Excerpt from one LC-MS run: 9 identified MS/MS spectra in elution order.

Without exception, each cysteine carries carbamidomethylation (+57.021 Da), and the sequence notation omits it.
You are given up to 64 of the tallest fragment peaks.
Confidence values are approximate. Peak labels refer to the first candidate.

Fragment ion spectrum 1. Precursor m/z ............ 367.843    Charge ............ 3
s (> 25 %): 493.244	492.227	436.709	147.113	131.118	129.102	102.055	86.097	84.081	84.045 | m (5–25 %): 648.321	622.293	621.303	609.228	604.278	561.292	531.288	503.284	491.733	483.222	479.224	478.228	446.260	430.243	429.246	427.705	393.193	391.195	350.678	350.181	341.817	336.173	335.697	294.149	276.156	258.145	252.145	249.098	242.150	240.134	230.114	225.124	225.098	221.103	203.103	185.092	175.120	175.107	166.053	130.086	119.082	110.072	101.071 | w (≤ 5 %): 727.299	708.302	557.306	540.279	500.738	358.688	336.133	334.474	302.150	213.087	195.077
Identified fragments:
- 147.113: y1
- 276.156: y2
- 446.260: y4
- 561.292: y5
- 648.321: y6
- 393.193: y7(2+)
- 436.709: y8(2+)
- 500.738: y9(2+)
- 230.114: b2
- 727.299: b7
- 129.102: y1-18
- 130.086: y1-17
- 258.145: y2-18
- 427.705: y8-18(2+)
- 491.733: y9-18(2+)
- 492.227: y9-17(2+)
- 213.087: b2-17
- 84.045: immonium E-18
- 84.081: immonium K-17
- 101.071: immonium Q
- 102.055: immonium E
- 110.072: immonium H
Sequence: TQSHSDAVEK (prob. 0.90)
PTMs: none

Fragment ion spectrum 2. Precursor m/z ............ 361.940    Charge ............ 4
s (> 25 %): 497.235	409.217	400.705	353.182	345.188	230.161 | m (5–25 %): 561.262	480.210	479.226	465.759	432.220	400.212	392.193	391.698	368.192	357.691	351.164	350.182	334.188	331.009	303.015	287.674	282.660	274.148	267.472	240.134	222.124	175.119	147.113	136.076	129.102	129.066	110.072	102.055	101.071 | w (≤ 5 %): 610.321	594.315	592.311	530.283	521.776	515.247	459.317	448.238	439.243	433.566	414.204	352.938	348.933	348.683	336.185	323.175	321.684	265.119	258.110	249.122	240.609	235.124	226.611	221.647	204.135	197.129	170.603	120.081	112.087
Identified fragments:
- 175.119: y1
- 459.317: y3
- 230.161: y3(2+)
- 287.674: y4(2+)
- 345.188: y5(2+)
- 409.217: y6(2+)
- 465.759: y7(2+)
- 530.283: y8(2+)
- 594.315: y9(2+)
- 439.243: y10(3+)
- 515.247: b4
- 221.647: y3-17(2+)
- 336.185: y5-18(2+)
- 400.212: y6-18(2+)
- 400.705: y6-17(2+)
- 240.134: b2-18
- 368.192: b3-18
- 497.235: b4-18
- 249.122: b4-18(2+)
- 610.321: b5-18
- 102.055: a1
- 357.691: p-17(4+)
- 258.110: int(QE)
- 101.071: immonium Q
- 112.087: immonium R-17
Sequence: EKQELQDDKRR (prob. 0.90)
PTMs: none

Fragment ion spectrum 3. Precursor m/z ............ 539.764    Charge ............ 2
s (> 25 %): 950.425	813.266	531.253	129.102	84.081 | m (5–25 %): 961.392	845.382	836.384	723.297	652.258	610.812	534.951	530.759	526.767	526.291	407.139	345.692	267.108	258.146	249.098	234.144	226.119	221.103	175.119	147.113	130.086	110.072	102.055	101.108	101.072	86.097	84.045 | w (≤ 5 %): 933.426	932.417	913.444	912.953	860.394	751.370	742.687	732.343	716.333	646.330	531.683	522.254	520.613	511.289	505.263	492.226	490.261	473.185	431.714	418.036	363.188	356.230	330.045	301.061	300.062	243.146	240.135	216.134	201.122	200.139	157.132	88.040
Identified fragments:
- 147.113: y1
- 234.144: y2
- 363.188: y3
- 492.226: y4
- 652.258: y5
- 723.297: y6
- 836.384: y7
- 950.425: y8
- 243.146: b2
- 356.230: b3
- 716.333: b6
- 845.382: b7
- 932.417: b8
- 129.102: y1-18
- 130.086: y1-17
- 216.134: y2-18
- 226.119: b2-17
- 101.108: a1
- 530.759: p-18(2+)
- 531.253: p-17(2+)
- 84.045: immonium E-18
- 84.081: immonium K-17
- 86.097: immonium L/I
- 102.055: immonium E
- 933.426: b8 isotope
Sequence: KNLACEESK (prob. 0.99)
PTMs: only the fixed ones

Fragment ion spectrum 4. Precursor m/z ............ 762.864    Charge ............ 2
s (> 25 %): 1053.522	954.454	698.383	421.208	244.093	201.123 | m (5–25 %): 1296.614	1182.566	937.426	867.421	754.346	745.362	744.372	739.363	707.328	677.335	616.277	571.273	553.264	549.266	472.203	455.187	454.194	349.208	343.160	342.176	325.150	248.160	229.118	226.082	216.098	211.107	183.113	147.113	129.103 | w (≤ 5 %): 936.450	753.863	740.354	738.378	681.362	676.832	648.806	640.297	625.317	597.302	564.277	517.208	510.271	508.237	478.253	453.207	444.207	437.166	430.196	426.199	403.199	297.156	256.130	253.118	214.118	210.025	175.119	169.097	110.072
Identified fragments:
- 147.113: y1
- 248.160: y2
- 349.208: y3
- 478.253: y4
- 625.317: y5
- 739.363: y6
- 867.421: y7
- 954.454: y8
- 1053.522: y9
- 1182.566: y10
- 1296.614: y11
- 648.806: y11(2+)
- 229.118: b2
- 343.160: b3
- 472.203: b4
- 571.273: b5
- 129.103: y1-18
- 936.450: y8-18
- 937.426: y8-17
- 211.107: b2-18
- 325.150: b3-18
- 454.194: b4-18
- 553.264: b5-18
- 640.297: b6-18
- 201.123: a2
- 444.207: a4
- 753.863: p-18(2+)
- 754.346: p-17(2+)
- 214.118: int(VN)
- 216.098: int(SQ)
- 226.082: int(NE-18)
- 244.093: int(NE)
- 430.196: int(NEVS)
Sequence: EVNEVSQNFQ[Deamidated]TTK (prob. 0.98)
PTMs: deamidation on Q10

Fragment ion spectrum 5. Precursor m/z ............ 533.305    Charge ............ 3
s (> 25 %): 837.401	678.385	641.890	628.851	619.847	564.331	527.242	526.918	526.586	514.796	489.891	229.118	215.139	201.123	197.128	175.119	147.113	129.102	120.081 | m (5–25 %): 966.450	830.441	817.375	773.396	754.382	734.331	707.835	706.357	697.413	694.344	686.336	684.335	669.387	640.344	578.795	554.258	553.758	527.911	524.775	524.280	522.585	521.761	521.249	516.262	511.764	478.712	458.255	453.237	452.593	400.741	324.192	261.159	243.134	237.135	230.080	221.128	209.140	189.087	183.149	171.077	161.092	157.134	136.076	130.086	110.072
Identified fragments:
- 147.113: y1
- 261.159: y3
- 400.741: y8(2+)
- 458.255: y9(2+)
- 514.796: y10(2+)
- 564.331: y11(2+)
- 628.851: y12(2+)
- 678.385: y13(2+)
- 452.593: y13(3+)
- 243.134: b2
- 129.102: y1-18
- 130.086: y1-17
- 221.128: y5-18(2+)
- 619.847: y12-18(2+)
- 324.192: b3-18
- 453.237: b4-18
- 215.139: a2
Sequence: EIVEVLDGRKPTGGK (prob. 0.99)
PTMs: none

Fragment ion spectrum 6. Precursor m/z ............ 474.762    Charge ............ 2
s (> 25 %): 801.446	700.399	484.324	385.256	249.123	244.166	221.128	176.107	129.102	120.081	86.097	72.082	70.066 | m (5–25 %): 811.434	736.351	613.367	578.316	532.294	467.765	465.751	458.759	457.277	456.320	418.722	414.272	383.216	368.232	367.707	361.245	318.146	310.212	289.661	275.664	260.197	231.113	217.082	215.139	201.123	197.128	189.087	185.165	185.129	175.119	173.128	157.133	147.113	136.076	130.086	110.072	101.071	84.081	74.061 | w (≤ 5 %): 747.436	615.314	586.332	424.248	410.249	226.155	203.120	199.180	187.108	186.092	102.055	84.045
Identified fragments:
- 175.119: y1
- 385.256: y3
- 484.324: y4
- 613.367: y5
- 700.399: y6
- 801.446: y7
- 249.123: b2
- 368.232: y3-17
- 231.113: b2-18
- 318.146: b3-18
- 221.128: a2
- 465.751: p-18(2+)
- 189.087: int(TS)
- 197.128: int(VP)
- 217.082: int(SE)
- 310.212: int(VPI)
- 70.066: immonium P
- 72.082: immonium V
- 74.061: immonium T
- 84.045: immonium E-18
- 86.097: immonium L/I
- 102.055: immonium E
- 120.081: immonium F
Sequence: FTSEVPIR (prob. 0.99)
PTMs: none

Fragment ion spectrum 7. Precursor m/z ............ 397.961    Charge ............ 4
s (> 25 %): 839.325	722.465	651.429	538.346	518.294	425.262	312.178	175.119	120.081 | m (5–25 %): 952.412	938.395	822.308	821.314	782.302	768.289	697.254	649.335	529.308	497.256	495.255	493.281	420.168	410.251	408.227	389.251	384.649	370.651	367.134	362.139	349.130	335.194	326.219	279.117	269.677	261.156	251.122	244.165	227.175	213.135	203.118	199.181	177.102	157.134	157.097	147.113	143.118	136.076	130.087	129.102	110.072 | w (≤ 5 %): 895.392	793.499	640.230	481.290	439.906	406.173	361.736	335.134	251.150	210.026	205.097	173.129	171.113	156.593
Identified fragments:
- 175.119: y1
- 312.178: y2
- 156.593: y2(2+)
- 425.262: y3
- 213.135: y3(2+)
- 538.346: y4
- 269.677: y4(2+)
- 651.429: y5
- 326.219: y5(2+)
- 722.465: y6
- 361.736: y6(2+)
- 793.499: y7
- 439.906: y12(3+)
- 497.256: y14(3+)
- 157.097: b2
- 938.395: b10
- 129.102: a2
- 199.181: int(LI-28)
- 227.175: int(LI)
- 251.150: int(LH)
- 367.134: int(GN[Deamidated]GH)
- 110.072: immonium H
Sequence: VGN[Deamidated]GHSNEAALILHR (prob. 0.85); alternatively VGNGHSN[Deamidated]EAALILHR (prob. 0.15)
Same sequence; the site is what is uncertain.
PTMs: deamidation on N3

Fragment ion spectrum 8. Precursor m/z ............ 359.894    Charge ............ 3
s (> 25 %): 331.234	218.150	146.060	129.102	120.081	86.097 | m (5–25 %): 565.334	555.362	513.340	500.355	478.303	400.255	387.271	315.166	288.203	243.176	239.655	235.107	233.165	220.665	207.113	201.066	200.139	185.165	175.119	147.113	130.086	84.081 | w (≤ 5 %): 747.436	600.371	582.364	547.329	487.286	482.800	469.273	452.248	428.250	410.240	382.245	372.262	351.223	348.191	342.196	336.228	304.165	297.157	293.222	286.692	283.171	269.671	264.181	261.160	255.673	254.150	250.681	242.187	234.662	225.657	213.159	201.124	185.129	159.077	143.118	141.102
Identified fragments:
- 147.113: y1
- 218.150: y2
- 331.234: y3
- 478.303: y4
- 239.655: y4(2+)
- 565.334: y5
- 283.171: y5(2+)
- 482.800: y9(2+)
- 242.187: b2
- 400.255: b4
- 513.340: b5
- 600.371: b6
- 747.436: b7
- 129.102: y1-18
- 130.086: y1-17
- 200.139: y2-18
- 201.124: y2-17
- 547.329: y5-18
- 141.102: b3-18(2+)
- 382.245: b4-18
- 582.364: b6-18
- 372.262: a4
- 159.077: int(GT)
- 185.129: int(IA)
- 207.113: int(SF-28)
- 233.165: int(FI-28)
- 235.107: int(SF)
- 261.160: int(FI)
- 348.191: int(LSF)
- 84.081: immonium K-17
- 86.097: immonium L/I
- 120.081: immonium F
Sequence: LKGTLSFIAK (prob. 0.99)
PTMs: none

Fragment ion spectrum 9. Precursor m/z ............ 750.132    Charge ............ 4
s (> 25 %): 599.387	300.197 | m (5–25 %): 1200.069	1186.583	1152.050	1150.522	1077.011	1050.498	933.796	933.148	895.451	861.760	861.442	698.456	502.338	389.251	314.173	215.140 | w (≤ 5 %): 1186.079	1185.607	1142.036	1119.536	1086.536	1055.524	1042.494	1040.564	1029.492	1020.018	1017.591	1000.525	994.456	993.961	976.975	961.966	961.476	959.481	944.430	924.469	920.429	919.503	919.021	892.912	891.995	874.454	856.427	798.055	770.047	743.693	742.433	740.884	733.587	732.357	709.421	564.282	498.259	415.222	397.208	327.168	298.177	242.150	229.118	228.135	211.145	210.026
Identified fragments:
- 389.251: y3
- 502.338: y4
- 599.387: y5
- 300.197: y5(2+)
- 698.456: y6
- 861.760: y22(3+)
- 895.451: y23(3+)
- 933.148: y24(3+)
- 314.173: b3
- 415.222: b4
- 742.433: b7
- 1185.607: b10
- 1077.011: b19(2+)
- 1150.522: b20(2+)
- 1200.069: b21(2+)
- 1055.524: y18-17(2+)
- 1119.536: y19-18(2+)
- 397.208: b4-18
- 498.259: b5-18
- 1142.036: b20-17(2+)
- 211.145: int(PI)
- 215.140: int(LT)
Sequence: AELTTLLEQWEKEHGSGQDM[Oxidation]VPILTR (prob. 0.90)
PTMs: oxidation on M20

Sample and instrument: Organism of origin: Homo sapiens. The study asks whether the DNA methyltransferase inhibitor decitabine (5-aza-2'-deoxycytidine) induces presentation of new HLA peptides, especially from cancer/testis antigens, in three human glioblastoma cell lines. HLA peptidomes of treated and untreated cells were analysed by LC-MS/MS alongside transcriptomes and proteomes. Experimental condition: material: glioblastoma cell line cells. Fragmentation was carried out by HCD.